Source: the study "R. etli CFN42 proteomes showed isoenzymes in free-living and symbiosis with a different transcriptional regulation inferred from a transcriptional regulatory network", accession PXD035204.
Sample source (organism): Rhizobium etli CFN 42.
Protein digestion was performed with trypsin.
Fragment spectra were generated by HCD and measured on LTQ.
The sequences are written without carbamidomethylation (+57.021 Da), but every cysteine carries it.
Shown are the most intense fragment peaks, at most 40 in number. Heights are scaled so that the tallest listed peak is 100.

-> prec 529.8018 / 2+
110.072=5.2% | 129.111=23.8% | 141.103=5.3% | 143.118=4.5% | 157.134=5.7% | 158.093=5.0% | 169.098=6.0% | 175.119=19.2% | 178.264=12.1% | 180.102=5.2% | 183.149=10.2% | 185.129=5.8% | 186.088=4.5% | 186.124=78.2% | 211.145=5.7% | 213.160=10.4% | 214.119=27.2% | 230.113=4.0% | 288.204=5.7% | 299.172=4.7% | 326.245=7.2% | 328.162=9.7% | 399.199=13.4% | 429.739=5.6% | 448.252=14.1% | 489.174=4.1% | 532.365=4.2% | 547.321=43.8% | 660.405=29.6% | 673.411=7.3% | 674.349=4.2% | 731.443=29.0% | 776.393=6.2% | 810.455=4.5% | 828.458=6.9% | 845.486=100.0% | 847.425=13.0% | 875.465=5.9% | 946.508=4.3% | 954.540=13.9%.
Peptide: NVNAIVTATR (secure, 99%)
PTMs: none | Theoretical neutral mass: 1057.5880 Da | Explained intensity: 71% | Protein: Methyl-accepting chemotaxis protein (mcpU, Q2KBR3) | Protein positions: 531-540 | Neutral mass: 1057.589 Da | Order not fixed by the main ion series: N1-V2, T7-T9
Identified fragments: int AI-CO 157.13, y1-NH3 158.09, y1 175.12, int AI 185.13, int NA 186.09, a2 186.12, int IV 213.16, b2 214.12, int NAI 299.17, b3 328.16, b4 399.20, y4 448.25, y5 547.32, y6 660.41, y7 731.44, y8-NH3 828.46, y8 845.49